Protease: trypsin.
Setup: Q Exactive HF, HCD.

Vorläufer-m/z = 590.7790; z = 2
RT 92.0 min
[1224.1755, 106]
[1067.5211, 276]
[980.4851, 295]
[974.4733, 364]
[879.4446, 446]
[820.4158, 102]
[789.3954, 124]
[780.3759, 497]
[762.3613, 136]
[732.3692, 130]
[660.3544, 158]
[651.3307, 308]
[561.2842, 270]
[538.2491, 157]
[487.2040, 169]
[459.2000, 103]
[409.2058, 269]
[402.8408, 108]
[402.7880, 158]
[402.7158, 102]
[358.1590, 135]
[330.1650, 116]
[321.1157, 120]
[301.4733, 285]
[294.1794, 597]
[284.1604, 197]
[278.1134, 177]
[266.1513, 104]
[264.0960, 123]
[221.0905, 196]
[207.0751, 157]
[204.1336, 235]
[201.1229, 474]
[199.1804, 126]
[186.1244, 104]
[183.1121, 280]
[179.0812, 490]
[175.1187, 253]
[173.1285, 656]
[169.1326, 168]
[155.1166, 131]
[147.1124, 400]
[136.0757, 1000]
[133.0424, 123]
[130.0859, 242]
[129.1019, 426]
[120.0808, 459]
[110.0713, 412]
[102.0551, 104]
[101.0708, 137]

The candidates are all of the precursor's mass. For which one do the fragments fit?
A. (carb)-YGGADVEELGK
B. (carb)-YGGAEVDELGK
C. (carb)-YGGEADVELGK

B: (carb)-YGGAEVDELGK. Ion matches (b and y): 7 for A, 9 for B and 7 for C.

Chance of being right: 85%
Assigned peaks: 147.1124 y1, 204.1336 y2, 561.2842 y5, 660.3544 y6, 789.3954 y7, 974.4733 y10, 207.0751 b1, 264.0960 b2, 321.1157 b3, 129.1019 y1-H2O, 130.0859 y1-NH3, 186.1244 y2-H2O, 179.0812 a1, 358.1590 internal DEL, 102.0551 immonium E, 136.0757 immonium Y